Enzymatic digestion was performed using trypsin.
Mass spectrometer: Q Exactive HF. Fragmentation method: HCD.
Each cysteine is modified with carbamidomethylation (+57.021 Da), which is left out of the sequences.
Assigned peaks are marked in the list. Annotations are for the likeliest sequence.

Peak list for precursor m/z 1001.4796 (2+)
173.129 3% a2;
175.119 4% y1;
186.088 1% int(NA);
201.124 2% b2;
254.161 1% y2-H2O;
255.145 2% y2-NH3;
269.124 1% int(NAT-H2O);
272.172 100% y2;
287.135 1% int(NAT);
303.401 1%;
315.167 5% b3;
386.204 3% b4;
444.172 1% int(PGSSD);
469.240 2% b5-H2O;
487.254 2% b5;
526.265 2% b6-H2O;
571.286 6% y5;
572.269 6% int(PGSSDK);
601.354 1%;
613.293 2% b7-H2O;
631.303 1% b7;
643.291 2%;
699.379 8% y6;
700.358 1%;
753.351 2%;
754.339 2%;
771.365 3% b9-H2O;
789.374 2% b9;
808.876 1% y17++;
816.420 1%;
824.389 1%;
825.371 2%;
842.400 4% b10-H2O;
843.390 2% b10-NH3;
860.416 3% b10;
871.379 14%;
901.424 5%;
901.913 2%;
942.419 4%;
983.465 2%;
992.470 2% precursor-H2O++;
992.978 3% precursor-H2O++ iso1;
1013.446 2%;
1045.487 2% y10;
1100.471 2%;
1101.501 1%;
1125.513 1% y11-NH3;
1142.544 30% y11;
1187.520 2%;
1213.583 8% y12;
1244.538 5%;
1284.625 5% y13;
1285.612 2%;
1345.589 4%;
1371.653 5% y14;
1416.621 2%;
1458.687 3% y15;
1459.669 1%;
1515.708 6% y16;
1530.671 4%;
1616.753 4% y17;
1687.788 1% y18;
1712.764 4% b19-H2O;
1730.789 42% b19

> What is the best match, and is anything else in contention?
TVNATGSSAAPGSSDKPSDPR
Match confidence: almost certain

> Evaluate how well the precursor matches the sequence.
Theory gives m/z 1001.4772; the error is then +2.4 ppm.

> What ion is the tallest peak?
m/z 272.172 corresponds to y2, i.e. the last 2 residues (PR), charge 1+.

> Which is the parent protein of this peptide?
Zinc finger CCCH domain-containing protein 4 (ZC3H4, Q9UPT8), residues 1052 to 1072.

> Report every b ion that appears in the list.
b2, b3, b4, b5, b7, b9, b10 and b19.